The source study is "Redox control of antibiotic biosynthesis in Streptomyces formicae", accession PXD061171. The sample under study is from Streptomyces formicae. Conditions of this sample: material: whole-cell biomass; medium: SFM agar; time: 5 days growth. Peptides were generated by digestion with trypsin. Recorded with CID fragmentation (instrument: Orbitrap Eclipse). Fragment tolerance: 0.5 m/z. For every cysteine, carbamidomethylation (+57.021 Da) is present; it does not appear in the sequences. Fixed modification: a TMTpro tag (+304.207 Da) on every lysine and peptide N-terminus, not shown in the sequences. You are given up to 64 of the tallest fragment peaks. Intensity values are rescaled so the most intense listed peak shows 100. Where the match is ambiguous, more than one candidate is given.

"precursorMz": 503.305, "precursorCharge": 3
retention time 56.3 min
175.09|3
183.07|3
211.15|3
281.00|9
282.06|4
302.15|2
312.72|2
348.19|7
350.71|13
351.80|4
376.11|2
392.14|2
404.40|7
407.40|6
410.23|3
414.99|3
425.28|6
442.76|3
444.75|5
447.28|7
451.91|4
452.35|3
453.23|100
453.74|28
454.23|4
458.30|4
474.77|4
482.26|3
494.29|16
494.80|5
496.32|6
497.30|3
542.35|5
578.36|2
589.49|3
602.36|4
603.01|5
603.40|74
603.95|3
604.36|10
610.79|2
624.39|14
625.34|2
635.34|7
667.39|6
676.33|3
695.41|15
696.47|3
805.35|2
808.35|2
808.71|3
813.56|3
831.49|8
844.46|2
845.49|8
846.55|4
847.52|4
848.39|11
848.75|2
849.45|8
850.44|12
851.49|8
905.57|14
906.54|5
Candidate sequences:
1. AAGVPIAQAHLR (near certain)
Chemical formula: C61[13C]7H115N19[15N]2O17
Explained intensity: 56%
From protein: 2-oxoglutarate oxidoreductase, alpha subunit (KY5_4744c, A0A291QDR7)
Organism: Streptomyces formicae
Fragment ions: 175.09 [y1], 350.71 [b5++], 425.28 [y3], 442.76 [b7++], 447.28 [b2], 453.23 [y8++], 494.29 [y9-NH3++ or y9-H2O++], 496.32 [y4], 497.30 [y4 isotope], 542.35 [b9++], 603.40 [b4], 624.39 [y5], 625.34 [y5 isotope], 667.39 [b11++], 695.41 [y6], 696.47 [y6 isotope], 813.56 [b6], 905.57 [y8], 906.54 [y8 isotope]